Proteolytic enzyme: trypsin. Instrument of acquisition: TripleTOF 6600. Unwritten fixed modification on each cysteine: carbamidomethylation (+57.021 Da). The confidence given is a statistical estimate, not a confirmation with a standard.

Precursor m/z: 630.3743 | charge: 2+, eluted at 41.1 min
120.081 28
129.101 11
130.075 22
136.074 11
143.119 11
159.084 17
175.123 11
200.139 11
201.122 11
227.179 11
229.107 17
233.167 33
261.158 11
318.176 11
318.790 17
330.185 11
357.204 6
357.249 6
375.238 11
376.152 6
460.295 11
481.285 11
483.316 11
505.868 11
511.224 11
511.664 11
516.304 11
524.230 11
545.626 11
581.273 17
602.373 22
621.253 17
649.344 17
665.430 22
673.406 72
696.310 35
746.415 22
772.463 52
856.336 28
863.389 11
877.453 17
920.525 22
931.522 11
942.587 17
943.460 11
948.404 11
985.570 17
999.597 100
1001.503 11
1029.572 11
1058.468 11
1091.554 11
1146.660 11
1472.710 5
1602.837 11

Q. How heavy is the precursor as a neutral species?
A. Neutral mass = 2 × (m/z − 1.00728) = 1258.734 Da.

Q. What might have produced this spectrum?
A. LFGGLVALNSLR
Posterior probability: 0.99

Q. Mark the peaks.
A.
- 999.597: y10
- 673.406: y6
- 772.463: y7
- 233.167: a2
- 120.081: imm F
- 602.373: y5
- 942.587: y9
- 261.158: b2
- 318.176: b3
- 375.238: y3
- 1146.660: y11

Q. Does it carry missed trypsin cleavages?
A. There are none.

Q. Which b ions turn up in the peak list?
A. b2 and b3.

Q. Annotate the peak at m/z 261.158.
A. The m/z 261.158 peak is b2, meaning the first 2 residues (LF), charge 1+.